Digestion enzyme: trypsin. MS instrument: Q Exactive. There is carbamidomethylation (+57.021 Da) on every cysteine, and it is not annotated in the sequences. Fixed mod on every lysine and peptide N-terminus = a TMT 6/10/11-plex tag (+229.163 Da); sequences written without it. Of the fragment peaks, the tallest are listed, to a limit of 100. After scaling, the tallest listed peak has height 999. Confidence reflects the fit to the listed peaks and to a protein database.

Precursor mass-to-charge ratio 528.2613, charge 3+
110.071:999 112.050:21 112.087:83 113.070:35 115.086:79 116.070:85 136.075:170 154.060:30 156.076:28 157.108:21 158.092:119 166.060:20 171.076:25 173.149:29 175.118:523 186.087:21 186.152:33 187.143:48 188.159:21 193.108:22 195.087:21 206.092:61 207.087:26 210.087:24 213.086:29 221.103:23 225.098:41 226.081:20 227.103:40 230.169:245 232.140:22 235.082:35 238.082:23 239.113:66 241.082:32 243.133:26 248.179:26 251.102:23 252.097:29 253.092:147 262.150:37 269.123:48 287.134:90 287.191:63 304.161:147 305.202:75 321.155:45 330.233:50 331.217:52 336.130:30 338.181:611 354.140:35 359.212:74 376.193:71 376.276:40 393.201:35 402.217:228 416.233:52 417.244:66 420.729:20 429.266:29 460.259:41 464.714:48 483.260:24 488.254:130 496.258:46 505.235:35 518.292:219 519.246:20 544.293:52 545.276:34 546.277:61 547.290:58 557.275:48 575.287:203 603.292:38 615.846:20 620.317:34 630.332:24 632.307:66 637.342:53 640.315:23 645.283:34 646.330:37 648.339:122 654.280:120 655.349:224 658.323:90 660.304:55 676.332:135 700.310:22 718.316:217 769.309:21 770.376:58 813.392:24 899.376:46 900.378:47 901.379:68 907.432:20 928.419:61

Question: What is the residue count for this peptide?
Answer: Residues: 11.

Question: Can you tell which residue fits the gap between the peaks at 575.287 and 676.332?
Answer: The distance between the peaks is 101.045, which fits the residue mass of threonine (T), 101.048.

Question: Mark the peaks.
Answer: 175.118: y(1); 304.161: y(2); 417.244: y(3); 518.292: y(4); 655.349: y(5); 770.376: y(6); 907.432: y(7); 359.212: b(1); 488.254: b(2); 575.287: b(3); 676.332: b(4); 813.392: b(5); 928.419: b(6); 464.714: b(6)^2; 157.108: y(1)-18; 158.092: y(1)-17; 287.134: y(2)-17; 637.342: y(5)-18; 557.275: b(3)-18; 658.323: b(4)-18; 331.217: a(1); 460.259: a(2); 547.290: a(3); 648.339: a(4); 221.103: internal TH-18; 225.098: internal HD-28; 239.113: internal TH; 243.133: internal IE; 253.092: internal HD; 336.130: internal THD-18; 354.140: internal THD; 110.071: imm H; 112.087: imm R-17; 230.169: intact tag

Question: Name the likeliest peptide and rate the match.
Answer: EESTHDHTIER (0.99)

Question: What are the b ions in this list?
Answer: b1, b2, b3, b4, b5 and b6.

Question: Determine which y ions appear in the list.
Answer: y1, y2, y3, y4, y5, y6 and y7.

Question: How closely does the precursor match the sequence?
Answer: By calculation the m/z is 528.2601, which means an error of +2.2 ppm.

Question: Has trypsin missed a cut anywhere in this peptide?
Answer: No site was missed.